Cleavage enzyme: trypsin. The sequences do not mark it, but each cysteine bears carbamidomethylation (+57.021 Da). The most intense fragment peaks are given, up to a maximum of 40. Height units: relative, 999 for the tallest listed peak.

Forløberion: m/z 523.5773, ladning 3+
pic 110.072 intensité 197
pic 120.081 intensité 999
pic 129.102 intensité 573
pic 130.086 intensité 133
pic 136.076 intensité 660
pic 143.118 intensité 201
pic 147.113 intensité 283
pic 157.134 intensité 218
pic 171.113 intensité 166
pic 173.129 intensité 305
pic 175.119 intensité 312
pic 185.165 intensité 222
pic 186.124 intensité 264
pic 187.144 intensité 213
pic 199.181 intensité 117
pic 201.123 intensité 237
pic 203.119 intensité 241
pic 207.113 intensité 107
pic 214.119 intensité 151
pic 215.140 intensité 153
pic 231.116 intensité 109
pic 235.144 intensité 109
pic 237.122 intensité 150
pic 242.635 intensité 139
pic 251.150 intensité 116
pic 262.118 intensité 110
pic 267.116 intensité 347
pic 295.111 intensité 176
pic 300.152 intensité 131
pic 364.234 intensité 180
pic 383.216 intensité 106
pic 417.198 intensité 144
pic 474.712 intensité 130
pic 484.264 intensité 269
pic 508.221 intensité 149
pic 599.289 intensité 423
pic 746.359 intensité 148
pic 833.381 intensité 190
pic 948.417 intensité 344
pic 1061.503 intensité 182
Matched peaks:
y(1) 175.119
y(3) 383.216
y(4) 484.264
y(4)(2+) 242.635
y(5) 599.289
y(5)(2+) 300.152
y(6) 746.359
y(7) 833.381
y(7)(2+) 417.198
y(8) 948.417
y(8)(2+) 474.712
y(9) 1061.503
b(2) 295.111
b(4) 508.221
a(2) 267.116
int. NV-CO 186.124
int. NV 214.119
int. FN 262.118
imm. H 110.072
imm. F 120.081
Possible peptides:
- M(ox)FNVIDSFDTHAR: confident
Chemical formula: C68H101N19O22S | Intensity explained: 52% | Cleavages seen: 9 of 12 | Observed mass: 1567.710 Da